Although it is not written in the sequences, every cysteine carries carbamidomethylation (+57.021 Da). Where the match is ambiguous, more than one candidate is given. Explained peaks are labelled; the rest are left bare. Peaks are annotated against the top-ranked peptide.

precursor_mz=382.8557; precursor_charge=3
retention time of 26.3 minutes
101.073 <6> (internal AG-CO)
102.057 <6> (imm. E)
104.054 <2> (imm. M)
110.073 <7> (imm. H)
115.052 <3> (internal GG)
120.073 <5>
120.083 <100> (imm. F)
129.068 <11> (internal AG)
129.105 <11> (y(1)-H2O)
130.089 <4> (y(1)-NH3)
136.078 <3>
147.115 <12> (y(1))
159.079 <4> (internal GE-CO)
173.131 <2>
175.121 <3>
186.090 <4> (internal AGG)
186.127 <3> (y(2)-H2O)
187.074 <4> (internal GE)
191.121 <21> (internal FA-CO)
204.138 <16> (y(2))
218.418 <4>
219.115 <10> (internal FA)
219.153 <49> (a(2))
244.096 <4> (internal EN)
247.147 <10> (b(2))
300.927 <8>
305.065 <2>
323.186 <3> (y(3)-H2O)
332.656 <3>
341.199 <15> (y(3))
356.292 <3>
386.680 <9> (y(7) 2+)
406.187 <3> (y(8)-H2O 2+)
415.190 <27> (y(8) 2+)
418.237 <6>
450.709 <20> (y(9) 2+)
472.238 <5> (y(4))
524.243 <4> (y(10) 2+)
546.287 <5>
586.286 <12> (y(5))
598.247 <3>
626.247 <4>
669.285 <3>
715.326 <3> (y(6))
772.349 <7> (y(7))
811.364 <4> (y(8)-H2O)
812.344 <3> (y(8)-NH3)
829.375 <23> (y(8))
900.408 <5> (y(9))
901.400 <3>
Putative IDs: {"VFAGGENMHGK": "secure"}
Modified residues: none; Mass error: +14.4 ppm; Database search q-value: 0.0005; Source protein: Peptidase T (pepT, A0A1D2LGF3); Protein positions: 371-381; Measured neutral mass: 1145.545 Da; Peptide ends: one end was not made by the enzyme

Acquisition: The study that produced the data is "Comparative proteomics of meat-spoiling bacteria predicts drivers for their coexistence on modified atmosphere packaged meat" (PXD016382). The sample: material: bacterial cells; medium: meat simulation medium; time: exponential growth phase. Cleaved with trypsin. Acquired on Q Exactive HF-X with HCD.